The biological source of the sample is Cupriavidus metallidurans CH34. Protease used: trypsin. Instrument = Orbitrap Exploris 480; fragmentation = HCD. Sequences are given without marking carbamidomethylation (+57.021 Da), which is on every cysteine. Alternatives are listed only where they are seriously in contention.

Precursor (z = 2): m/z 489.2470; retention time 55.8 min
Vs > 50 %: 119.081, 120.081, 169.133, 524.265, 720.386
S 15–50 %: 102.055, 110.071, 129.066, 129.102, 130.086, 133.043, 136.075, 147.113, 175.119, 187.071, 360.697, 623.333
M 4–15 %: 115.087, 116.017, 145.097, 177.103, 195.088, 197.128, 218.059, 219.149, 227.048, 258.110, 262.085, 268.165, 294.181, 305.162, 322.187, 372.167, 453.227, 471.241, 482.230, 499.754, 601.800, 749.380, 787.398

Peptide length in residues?
Length: 9 residues.

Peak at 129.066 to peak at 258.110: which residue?
Taking the difference yields 129.044, in agreement with glutamate (E), residue mass 129.043.

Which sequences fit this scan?
AGEPVAMFR
Est. probability: 99%

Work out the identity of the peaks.
102.055: Imm-E, 120.081: Imm-F, 129.066: b2, 169.133: internal PV-CO, 175.119: y1, 187.071: internal GE, 197.128: internal PV, 258.110: b3, 268.165: internal PVA, 305.162: y2-NH3, 322.187: y2, 360.697: y6^2, 453.227: y3, 524.265: y4, 623.333: y5, 720.386: y6

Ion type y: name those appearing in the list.
y1, y2, y3, y4, y5 and y6.

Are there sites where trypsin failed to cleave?
Missed cleavages: none.

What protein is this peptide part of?
Phenylacetate pathway hotdog-fold thioesterase (paaI, Q1LIJ0), residues 122 to 130.